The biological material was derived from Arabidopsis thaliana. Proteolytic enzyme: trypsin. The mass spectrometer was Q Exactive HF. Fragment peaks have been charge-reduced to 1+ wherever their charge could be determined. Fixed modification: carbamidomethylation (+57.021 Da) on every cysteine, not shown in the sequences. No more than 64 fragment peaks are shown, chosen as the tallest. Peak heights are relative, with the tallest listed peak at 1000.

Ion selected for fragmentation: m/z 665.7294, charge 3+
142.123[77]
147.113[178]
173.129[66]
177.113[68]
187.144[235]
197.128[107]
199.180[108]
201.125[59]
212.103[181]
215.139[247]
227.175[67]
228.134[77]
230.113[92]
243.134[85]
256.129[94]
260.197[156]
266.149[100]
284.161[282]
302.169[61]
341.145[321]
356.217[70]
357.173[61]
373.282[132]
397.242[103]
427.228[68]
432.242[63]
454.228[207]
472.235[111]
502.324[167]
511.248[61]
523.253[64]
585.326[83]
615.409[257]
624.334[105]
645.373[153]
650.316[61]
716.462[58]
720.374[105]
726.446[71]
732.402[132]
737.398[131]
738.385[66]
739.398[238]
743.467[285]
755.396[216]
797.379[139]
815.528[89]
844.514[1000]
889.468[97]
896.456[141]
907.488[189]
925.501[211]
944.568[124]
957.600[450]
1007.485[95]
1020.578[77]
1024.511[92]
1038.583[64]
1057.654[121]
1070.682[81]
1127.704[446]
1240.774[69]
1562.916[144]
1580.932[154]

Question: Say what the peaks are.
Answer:
  147.113 y1
  260.197 y2
  373.282 y3
  187.144 y3(2+)
  502.324 y4
  615.409 y5
  743.467 y6
  844.514 y7
  957.600 y8
  1070.682 y9
  1127.704 y10
  1580.932 y14
  215.139 b2
  302.169 b3
  755.396 b7
  925.501 b9
  1038.583 b10
  726.446 y6-NH3
  1562.916 y14-H2O
  197.128 b2-H2O
  284.161 b3-H2O
  397.242 b4-H2O
  907.488 b9-H2O
  1020.578 b10-H2O
  173.129 int. SL-CO
  199.180 int. LL-CO
  201.125 int. SL
  212.103 int. PN
  227.175 int. LL
  230.113 int. TQ
  243.134 int. EL
  341.145 int. PNE
  356.217 int. LEI
  454.228 int. LPNE
  511.248 int. PNELG
  624.334 int. PNELGL

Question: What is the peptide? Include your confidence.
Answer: LTSLPNELGLLTQLEILK
Estimated confidence: 99%

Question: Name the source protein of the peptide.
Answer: LRR repeats and ubiquitin-like domain-containing protein At2g30105 (At2g30105, P0C895), residues 237 to 254; it is shared, with other genes numbering 3.

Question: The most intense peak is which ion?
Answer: The ion observed at m/z 844.514 is y7. It represents the last 7 residues (TQLEILK), charge 1+.

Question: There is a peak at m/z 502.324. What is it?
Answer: The peak at m/z 502.324 is the ion y4, which here means the last 4 residues (EILK), charge 1+.